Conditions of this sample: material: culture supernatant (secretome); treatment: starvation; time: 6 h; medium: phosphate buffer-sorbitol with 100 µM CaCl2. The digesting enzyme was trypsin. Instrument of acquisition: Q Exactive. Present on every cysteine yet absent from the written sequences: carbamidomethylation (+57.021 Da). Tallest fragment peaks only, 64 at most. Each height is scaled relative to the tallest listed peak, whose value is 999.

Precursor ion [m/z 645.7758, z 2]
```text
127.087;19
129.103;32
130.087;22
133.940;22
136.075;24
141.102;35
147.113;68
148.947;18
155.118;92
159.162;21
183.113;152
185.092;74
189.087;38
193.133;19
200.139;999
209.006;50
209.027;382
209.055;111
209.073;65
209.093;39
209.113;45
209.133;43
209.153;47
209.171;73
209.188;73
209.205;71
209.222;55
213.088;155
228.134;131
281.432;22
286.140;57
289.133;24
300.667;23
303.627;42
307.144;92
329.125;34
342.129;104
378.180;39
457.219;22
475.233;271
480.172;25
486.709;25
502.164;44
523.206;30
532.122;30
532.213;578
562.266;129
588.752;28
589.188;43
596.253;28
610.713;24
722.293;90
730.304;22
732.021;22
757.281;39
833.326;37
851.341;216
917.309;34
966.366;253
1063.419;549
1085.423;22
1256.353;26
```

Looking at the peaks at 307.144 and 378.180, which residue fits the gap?
The distance between the peaks is 71.036, which fits the residue mass of alanine (A), 71.037.

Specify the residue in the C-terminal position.
Lysine, K.

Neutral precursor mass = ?
Using (m/z − 1.00728) × 2, the mass is 1289.537 Da.

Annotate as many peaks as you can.
200.14  a2
532.21  y9++
1063.42  y9
475.23  y4
966.37  y8
851.34  y7
213.09  int PD
228.13  b2
562.27  y5
342.13  int PDE
307.14  y2
722.29  y6
185.09  int SP
147.11  y1
502.16  int PDEC
378.18  y3
833.33  y7-H2O
129.10  y1-H2O
523.21  y9-H2O++
588.75  y10++
289.13  y2-H2O
130.09  y1-NH3

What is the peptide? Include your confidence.
  NLPDECSPACK - 99%